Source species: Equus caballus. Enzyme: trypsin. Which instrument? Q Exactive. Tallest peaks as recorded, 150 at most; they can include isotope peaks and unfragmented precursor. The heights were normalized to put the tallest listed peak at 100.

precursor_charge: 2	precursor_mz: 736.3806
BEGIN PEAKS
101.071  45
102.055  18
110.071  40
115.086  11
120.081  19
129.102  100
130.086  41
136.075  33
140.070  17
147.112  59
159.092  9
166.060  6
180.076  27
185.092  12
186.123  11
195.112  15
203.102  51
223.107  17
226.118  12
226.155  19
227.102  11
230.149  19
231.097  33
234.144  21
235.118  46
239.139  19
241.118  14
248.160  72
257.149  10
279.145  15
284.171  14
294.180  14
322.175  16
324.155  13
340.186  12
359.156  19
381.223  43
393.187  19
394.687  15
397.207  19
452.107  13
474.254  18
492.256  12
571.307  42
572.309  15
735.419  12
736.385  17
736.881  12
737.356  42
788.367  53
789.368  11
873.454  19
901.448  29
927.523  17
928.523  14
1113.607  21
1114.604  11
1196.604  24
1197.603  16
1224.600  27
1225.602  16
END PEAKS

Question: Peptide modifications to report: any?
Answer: The answer is no.

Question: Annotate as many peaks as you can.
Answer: 147.112 y1, 248.160 y2, 474.254 y4, 571.307 y5, 927.523 y8, 1113.607 y9, 231.097 b2, 359.156 b3, 788.367 b6, 394.687 b6 2+, 901.448 b7, 1224.600 b10, 129.102 y1-H2O, 130.086 y1-NH3, 230.149 y2-H2O, 203.102 a2, 873.454 a7, 1196.604 a10, 195.112 PP internal, 227.102 PE internal, 324.155 PPE internal, 101.071 immonium Q, 102.055 immonium E, 159.092 immonium W, 572.309 y5 isotope, 789.368 b6 isotope, 928.523 y8 isotope, 1114.604 y9 isotope, 1197.603 a10 isotope, 1225.602 b10 isotope

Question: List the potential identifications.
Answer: TEQWSRLPPETK [firm, 99%]

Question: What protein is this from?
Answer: C4a anaphylatoxin (LOC100059239, A0A9L0R7H5), residues 1031 to 1042.

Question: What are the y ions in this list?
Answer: y1, y2, y4, y5, y8 and y9.